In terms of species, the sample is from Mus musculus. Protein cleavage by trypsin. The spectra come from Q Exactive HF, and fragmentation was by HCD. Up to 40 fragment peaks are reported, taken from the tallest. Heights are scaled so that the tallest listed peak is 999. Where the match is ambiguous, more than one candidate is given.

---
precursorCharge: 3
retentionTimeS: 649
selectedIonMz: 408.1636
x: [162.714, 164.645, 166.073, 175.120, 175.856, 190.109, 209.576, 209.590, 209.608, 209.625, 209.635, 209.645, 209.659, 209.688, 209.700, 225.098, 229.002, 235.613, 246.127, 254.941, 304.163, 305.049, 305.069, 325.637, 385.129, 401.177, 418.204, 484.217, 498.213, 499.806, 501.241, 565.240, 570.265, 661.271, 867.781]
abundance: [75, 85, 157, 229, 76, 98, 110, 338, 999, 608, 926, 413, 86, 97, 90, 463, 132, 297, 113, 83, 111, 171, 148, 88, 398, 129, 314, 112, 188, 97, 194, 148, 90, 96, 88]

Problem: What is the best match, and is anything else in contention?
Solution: SHC(cam)IC(cam)M(ox)NER 0.99

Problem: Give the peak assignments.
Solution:
y(1)+: 175.120
y(2)+: 304.163
y(3)+: 418.204
y(3)++: 209.608
y(4)+: 565.240
b(2)+: 225.098
b(3)+: 385.129
b(4)+: 498.213
y(3)-NH3+: 401.177
y(4)-CH4SO+: 501.241
y(5)-CH4SO+: 661.271

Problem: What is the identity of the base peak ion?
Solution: Ion: y(3)++. m/z: 209.608. Corresponds to the last 3 residues (NER), charge 2+.